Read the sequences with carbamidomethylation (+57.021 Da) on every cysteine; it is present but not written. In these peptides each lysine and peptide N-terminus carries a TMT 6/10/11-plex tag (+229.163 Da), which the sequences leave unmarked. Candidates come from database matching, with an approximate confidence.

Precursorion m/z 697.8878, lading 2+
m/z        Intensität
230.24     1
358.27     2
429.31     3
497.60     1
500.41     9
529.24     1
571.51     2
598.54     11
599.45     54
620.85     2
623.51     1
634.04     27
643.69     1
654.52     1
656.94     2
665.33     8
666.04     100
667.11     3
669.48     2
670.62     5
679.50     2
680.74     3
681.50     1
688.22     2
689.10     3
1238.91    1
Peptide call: LTQM(+15.99)M(+15.99)QIIR (prob. 0.60)
Neutral mass: 1393.761 Da
Annotated peaks: p-H2O²⁺ at 689.10

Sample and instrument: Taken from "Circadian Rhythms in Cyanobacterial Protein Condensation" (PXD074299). In terms of species, the sample is from Synechococcus elongatus PCC 7942 = FACHB-805. Sample details: strain: PCC 7942; time: dusk; extract: insoluble pellet fraction. Enzymatic digestion was performed using trypsin. The fragmentation method was CID, and the measurements were made on Orbitrap Fusion Lumos. Fragment tolerance: 0.5 m/z.